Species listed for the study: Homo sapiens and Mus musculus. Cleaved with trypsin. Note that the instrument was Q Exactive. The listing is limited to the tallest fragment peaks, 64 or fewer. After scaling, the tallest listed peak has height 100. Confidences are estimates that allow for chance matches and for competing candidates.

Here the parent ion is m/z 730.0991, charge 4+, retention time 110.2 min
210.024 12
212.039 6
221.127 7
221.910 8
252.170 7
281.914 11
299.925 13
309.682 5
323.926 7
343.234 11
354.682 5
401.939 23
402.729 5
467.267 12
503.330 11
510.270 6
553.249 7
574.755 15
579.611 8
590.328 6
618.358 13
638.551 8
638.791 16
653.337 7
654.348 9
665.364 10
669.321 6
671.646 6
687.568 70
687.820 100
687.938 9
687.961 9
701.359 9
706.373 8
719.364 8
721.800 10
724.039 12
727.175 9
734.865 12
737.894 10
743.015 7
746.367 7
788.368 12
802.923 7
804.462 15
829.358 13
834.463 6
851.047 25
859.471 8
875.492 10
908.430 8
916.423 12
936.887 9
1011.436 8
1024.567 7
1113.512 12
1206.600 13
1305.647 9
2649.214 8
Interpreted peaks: 503.33 = y(4); 252.17 = y(4)^2; 618.36 = y(5) +D; 309.68 = y(5)^2; 804.46 = y(7) +SV; 402.73 = y(7)^2; 875.49 = y(8) +A; 1206.60 = y(11) +DSE; 1305.65 = y(12) +V; 653.34 = y(12)^2; 734.87 = y(13)^2 +Y; 579.61 = y(15)^3 +HM; 1113.51 = y(20)^2; 788.37 = y(21)^3 +H; 851.05 = y(23)^3 +MG; 916.42 = y(25)^3 +PV; 687.57 = y(25)^4; 908.43 = b(9); 687.82 = y(25)^4 M+1
Best match: GIPVMGHSEGICHMYVDSEASVDKVTR - 99%
Formula: C123H197N35O41S3
Calculated mass: 2916.3568 Da
Matched intensity: 49%
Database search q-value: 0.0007
Observed mass: 2916.367 Da